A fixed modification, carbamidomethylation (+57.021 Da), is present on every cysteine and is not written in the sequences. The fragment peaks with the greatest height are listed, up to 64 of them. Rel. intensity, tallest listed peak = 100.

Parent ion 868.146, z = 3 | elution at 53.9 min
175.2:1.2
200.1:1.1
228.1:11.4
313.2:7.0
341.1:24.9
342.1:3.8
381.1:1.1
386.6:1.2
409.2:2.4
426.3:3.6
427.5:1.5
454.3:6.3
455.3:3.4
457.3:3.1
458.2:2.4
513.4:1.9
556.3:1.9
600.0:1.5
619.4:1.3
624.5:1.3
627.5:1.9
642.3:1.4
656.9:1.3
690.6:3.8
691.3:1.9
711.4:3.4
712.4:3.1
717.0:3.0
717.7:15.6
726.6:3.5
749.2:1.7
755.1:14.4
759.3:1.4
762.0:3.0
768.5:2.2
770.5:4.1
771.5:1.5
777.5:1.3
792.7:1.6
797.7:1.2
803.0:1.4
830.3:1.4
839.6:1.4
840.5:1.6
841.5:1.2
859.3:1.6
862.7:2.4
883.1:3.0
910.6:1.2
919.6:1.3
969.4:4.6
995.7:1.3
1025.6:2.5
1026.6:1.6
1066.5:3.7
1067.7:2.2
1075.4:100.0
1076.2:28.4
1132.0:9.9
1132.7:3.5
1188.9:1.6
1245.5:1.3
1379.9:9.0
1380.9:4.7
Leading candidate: GGIIIPDTAKEKPQEGEIVAVGPGAR 0.99
Chemical formula: C114H192N32O37
Share of listed intensity explained: 57%
Order taken from the database: G1-I3, P6-D7, T8-K12, P13-E15, G16-I18, V19-V21, G22-R26
Fragment matches: b3 at 228.1; a4 at 313.2; b4 at 341.1; a5 at 426.3; b5 at 454.3; y5 at 457.3; y14++ at 690.6; y8 at 726.6; y19++ at 969.4; y11 at 1025.6; y11 isotope at 1026.6; y21++ at 1075.4; y22++ at 1132.0; y14 at 1379.9; y14 isotope at 1380.9

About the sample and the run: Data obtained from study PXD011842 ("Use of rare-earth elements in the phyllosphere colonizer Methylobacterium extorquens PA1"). Organism of origin: Methylorubrum extorquens PA1. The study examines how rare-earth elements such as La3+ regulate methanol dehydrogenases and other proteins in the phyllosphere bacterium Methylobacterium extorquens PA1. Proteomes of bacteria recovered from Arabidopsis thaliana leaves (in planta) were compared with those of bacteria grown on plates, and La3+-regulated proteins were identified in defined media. Sample conditions: strain: PA1; material: bacterial cells. Proteins were proteolysed with trypsin. Acquisition: HCD on Orbitrap Fusion. Fragments were measured at unit resolution, so match them within 0.5 m/z.